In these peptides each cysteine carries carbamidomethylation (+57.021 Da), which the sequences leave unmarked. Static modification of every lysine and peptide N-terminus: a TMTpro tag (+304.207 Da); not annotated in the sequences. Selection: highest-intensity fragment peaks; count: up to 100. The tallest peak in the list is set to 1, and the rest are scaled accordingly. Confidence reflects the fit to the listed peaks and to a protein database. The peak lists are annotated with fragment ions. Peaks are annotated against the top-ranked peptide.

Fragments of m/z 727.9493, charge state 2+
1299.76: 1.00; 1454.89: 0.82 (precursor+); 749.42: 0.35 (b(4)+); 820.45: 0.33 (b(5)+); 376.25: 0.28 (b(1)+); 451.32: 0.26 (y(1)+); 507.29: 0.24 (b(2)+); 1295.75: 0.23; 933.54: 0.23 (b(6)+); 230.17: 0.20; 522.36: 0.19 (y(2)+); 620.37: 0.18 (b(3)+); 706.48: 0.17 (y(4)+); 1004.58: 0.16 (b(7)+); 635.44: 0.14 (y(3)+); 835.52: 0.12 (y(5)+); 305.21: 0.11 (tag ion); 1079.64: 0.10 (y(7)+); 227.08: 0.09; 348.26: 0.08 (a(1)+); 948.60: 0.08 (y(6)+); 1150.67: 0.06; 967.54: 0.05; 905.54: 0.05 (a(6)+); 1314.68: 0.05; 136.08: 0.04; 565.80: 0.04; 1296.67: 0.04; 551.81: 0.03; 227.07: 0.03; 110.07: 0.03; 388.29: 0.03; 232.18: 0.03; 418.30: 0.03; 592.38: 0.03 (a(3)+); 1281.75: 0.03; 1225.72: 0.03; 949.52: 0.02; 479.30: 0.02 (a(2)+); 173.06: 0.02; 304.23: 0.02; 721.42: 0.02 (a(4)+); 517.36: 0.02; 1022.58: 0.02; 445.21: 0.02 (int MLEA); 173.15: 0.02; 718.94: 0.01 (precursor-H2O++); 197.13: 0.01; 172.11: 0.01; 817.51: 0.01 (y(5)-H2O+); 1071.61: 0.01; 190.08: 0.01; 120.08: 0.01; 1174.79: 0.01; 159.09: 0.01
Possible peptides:
#1 AMLEALAK: 0.99
Molecular formula: C53[13C]14H117N11[15N]4O17S; Order not fixed by the main ion series: none

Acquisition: Protein digestion was performed with trypsin. Analysis was carried out on Orbitrap Exploris 480. Peaks come from MaxQuant's processed lists, in which most multiply charged fragments are given as 1+.